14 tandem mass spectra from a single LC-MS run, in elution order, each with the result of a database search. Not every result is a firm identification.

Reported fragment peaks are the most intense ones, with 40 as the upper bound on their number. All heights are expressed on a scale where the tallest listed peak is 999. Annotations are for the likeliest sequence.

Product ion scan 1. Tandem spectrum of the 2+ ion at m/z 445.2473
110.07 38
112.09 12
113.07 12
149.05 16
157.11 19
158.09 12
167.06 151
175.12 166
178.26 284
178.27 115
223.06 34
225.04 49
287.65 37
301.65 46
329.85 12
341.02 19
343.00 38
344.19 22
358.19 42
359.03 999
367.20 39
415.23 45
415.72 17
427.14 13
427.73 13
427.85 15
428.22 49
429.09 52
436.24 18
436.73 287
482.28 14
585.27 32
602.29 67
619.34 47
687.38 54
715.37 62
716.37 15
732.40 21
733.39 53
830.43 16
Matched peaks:
y1	175.12
y4	482.28
y5	619.34
y6	733.39
y6(2+)	367.20
b5	602.29
b5(2+)	301.65
b6	715.37
b6(2+)	358.19
y1-18	157.11
y1-17	158.09
y6-17	716.37
b5-17	585.27
a6	687.38
parent-18(2+)	436.24
parent-17(2+)	436.73
immonium H	110.07
immonium R-17	112.09
Top hit: RNHGHIR
Posterior probability: 85%
Error: +1.1 ppm
Protein match: Lysophospholipase L2 protein (pldB, Q2K4A8)
Residues: 91-97
Taxon: Rhizobium etli

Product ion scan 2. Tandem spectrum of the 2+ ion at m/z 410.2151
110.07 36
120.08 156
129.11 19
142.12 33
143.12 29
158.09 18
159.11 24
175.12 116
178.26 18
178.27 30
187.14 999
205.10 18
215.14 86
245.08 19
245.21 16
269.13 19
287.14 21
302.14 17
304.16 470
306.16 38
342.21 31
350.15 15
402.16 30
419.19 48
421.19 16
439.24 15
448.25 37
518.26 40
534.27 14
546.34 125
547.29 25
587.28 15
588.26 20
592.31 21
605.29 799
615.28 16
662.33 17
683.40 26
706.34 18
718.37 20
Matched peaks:
y1	175.12
y2	304.16
y3	419.19
y4	518.26
y5	605.29
y6	718.37
b2	215.14
y1-17	158.09
y2-17	287.14
y3-17	402.16
y5-18	587.28
y5-17	588.26
a2	187.14
int DE	245.08
int SVD	302.14
Top hit: TISVDER
Posterior probability: 99%
Error: +2.7 ppm
Protein match: Membrane protein insertase YidC (yidC, B3Q040)
Residues: 188-194
Taxon: Rhizobium etli

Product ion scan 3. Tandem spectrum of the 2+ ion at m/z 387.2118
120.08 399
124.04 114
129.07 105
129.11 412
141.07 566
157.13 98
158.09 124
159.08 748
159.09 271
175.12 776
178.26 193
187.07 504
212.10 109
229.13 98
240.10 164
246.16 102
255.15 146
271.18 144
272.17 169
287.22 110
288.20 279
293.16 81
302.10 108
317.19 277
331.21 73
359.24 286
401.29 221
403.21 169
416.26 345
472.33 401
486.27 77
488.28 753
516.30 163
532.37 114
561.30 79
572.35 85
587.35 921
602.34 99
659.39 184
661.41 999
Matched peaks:
y1	175.12
y2	288.20
y3	401.29
y4	472.33
y5	587.35
b2	187.07
b3	302.10
y1-17	158.09
y2-17	271.18
a2	159.08
Top hit: GEDAILR
Posterior probability: 65%
Other possibilities: DADIAIR (15%)

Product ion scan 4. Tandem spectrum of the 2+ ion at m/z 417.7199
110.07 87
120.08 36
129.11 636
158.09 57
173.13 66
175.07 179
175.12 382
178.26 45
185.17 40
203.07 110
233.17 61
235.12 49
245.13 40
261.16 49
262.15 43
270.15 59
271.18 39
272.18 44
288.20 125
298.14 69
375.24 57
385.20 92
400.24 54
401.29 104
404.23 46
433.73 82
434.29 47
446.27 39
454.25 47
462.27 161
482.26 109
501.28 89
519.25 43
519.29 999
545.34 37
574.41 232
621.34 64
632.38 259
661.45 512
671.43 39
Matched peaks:
y1	175.12
y2	262.15
y3	375.24
y4	462.27
y5	519.29
y6	632.38
b2	203.07
y1-17	158.09
y2-17	245.13
y5-18	501.28
b3-18	298.14
a2	175.07
Top hit: DSLGSLSR
Posterior probability: 98%
Error: +1.1 ppm
Protein match: Magnesium transport protein CorA (corAch, Q2KBW5)
Residues: 200-207
Taxon: Rhizobium etli

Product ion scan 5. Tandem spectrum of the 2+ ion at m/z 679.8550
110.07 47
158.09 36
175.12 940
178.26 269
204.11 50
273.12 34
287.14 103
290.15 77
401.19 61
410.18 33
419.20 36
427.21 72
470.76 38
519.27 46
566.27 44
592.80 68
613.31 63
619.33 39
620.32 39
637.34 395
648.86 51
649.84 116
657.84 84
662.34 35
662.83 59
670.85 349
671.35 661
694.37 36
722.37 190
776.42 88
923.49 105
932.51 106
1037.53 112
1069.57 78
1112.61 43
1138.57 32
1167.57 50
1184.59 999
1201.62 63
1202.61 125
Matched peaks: -
Top hit: no reliable match

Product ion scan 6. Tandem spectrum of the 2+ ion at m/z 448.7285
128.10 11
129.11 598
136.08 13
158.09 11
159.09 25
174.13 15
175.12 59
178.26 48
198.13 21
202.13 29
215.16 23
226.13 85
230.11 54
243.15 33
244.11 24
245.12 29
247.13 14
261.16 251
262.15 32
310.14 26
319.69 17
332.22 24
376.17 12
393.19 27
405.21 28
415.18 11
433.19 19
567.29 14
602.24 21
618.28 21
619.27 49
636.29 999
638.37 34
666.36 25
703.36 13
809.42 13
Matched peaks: -
Top hit: unidentified

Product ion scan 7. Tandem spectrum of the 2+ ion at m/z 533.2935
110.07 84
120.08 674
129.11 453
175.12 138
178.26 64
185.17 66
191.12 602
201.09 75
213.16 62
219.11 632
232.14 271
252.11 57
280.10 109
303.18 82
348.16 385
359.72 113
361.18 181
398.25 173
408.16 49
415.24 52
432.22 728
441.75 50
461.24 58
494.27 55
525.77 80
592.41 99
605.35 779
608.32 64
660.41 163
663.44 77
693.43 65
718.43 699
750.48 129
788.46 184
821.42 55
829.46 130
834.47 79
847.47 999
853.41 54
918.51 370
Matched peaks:
y1	175.12
y5	605.35
y5(2+)	303.18
y6	718.43
y6(2+)	359.72
y7	847.47
y8	918.51
b2	219.11
b3	348.16
b4	461.24
y7-18	829.46
y7-18(2+)	415.24
a2	191.12
int VI-28	185.17
int AE	201.09
int VI	213.16
immonium F	120.08
Top hit: FAELM(ox)VIAR
Posterior probability: 75%

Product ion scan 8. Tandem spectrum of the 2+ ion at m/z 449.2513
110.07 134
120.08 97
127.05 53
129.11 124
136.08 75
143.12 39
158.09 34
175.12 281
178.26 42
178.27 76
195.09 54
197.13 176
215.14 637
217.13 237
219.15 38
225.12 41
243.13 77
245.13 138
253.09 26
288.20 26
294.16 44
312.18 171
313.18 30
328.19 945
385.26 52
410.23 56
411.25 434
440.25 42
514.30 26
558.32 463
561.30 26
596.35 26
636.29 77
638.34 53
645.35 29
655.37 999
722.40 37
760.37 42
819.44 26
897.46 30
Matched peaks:
y1	175.12
y2	312.18
y3	411.25
y4	558.32
y5	655.37
y5(2+)	328.19
b2	243.13
y1-17	158.09
y5-17	638.34
b2-18	225.12
a2	215.14
parent-18(2+)	440.25
int PF-28	217.13
int PF	245.13
immonium H	110.07
immonium F	120.08
Top hit: ELPFVHR
Posterior probability: 90%
Error: +1.3 ppm
Protein match: Hypothetical conserved protein (RHE_CH00623, Q2KCJ7)
Residues: 289-295
Taxon: Rhizobium etli

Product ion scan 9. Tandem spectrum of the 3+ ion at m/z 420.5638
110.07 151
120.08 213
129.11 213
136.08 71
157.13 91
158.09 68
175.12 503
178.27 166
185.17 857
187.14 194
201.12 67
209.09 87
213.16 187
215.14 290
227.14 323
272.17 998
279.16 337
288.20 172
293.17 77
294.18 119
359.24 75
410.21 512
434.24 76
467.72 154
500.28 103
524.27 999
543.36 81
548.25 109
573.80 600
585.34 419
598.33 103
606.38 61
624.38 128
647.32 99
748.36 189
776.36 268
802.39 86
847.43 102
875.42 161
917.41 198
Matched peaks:
y1	175.12
y2	272.17
y4(2+)	279.16
y6(2+)	410.21
y7(2+)	467.72
y8(2+)	524.27
y9(2+)	573.80
b2	213.16
y1-17	158.09
y6-17	802.39
y7-17	917.41
a2	185.17
int FDRE	548.25
immonium F	120.08
Top hit: IVIDFDREPR
Posterior probability: 99%
Error: +2.0 ppm
Protein match: N-acetylmuramoyl-L-alanine amidase (amiC, Q2K9P1)
Residues: 37-46
Taxon: Rhizobium etli

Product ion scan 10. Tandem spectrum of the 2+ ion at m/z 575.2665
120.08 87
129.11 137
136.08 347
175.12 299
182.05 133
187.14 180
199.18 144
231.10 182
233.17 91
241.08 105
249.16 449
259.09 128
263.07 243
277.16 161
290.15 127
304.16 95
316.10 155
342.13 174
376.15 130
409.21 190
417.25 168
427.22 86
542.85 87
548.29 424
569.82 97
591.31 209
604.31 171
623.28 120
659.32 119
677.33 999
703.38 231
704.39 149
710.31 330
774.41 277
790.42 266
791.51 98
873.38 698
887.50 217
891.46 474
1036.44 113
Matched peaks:
y1	175.12
y2	290.15
y5	623.28
y6	710.31
y7	873.38
y8	1036.44
b2	277.16
a2	249.16
immonium F	120.08
immonium Y	136.08
Top hit: LYYSAFDDR
Posterior probability: 95%
Error: +4.0 ppm
Protein match: Transcriptional regulator protein, AsnC/GntR family (RHE_PC00043, Q2K186)
Residues: 170-178
Taxon: Rhizobium etli

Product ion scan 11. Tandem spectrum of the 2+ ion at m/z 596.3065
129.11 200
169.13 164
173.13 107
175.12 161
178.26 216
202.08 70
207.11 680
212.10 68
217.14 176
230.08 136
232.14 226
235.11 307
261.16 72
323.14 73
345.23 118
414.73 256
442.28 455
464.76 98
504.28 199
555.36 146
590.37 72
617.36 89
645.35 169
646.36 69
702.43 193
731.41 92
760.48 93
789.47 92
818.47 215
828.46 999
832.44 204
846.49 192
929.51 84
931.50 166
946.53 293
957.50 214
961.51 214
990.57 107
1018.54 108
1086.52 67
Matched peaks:
y1	175.12
y4	504.28
y5	617.36
y6	731.41
y7	828.46
y7(2+)	414.73
y8	957.50
b2	235.11
a2	207.11
Top hit: SFEPNLSIER
Posterior probability: 95%
Error: +4.4 ppm
Protein match: Chromosomal replication initiator protein DnaA (dnaA, Q2KDA6)
Residues: 397-406
Taxon: Rhizobium etli
Likely also present: NDDGSFIPAVR [z=2] - b2 230.08, y3 345.23, y4 442.28, y5 555.36, y6 702.43, y7 789.47, y8 846.49, y9 961.51

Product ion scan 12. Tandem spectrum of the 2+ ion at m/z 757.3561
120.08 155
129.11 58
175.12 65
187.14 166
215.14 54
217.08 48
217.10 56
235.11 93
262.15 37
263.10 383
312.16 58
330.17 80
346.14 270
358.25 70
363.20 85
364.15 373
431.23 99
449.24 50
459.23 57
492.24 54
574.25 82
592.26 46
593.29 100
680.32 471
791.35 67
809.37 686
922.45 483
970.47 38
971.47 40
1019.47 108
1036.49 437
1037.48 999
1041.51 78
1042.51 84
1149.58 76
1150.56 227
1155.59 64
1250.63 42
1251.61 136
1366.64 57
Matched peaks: -
Top hit: unknown
Several fragments fit a peptide of similar m/z: FDTINLESTETSR [z=2] - y1 175.12, y2 262.15, b2 263.10, y3 363.20, b3 364.15, y4 492.24, y5 593.29, y6 680.32, y7 809.37, y8 922.45, y9 1036.49, y10 1149.58, y11 1250.63

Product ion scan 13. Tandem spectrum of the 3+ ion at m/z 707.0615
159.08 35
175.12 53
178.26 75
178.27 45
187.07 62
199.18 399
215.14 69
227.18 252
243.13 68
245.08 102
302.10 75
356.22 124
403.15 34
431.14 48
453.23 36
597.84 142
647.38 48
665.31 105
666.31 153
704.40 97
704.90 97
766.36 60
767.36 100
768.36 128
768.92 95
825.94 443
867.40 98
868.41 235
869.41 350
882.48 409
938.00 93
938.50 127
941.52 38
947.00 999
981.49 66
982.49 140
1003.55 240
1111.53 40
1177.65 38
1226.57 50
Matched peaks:
y1	175.12
y8	941.52
y10(2+)	597.84
y11(2+)	647.38
y12(2+)	704.40
y13(2+)	768.92
y14(2+)	825.94
y15(2+)	882.48
y16(2+)	947.00
y17(2+)	1003.55
b2	227.18
b3	356.22
y10-17	1177.65
y16-18(2+)	938.00
y16-17(2+)	938.50
a2	199.18
int LE-28	215.14
int LE	243.13
y12(2+) iso1	704.90
Top hit: ILEINENVPRPLPQPAYR
Posterior probability: 99%
Error: +1.9 ppm
Protein match: Hypothetical conserved membrane protein (RHE_CH02935, Q2K634)
Residues: 196-213
Taxon: Rhizobium etli
Likely also present: GEDELTTPDFMR [z=2] - b2 187.07, b3 302.10, b4 431.14, y3 453.23, y5 665.31, y6 766.36, y7 867.40

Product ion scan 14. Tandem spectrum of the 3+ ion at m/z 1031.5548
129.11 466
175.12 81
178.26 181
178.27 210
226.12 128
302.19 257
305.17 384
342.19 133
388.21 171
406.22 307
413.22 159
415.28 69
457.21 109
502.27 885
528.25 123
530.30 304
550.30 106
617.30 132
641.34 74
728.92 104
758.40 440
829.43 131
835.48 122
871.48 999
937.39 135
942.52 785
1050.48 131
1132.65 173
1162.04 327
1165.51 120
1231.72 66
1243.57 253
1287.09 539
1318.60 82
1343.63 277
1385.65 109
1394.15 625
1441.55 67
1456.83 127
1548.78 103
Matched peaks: -
Top hit: unidentified

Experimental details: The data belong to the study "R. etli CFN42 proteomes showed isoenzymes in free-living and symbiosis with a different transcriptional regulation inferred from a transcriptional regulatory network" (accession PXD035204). Source species: Rhizobium etli CFN 42. Experimental condition: strain: CFN42; material: free-living cells; setting: free-living culture; time: 6 h growth; medium: minimal medium with ammonium chloride and succinate. Enzyme: trypsin. Measured on LTQ (HCD).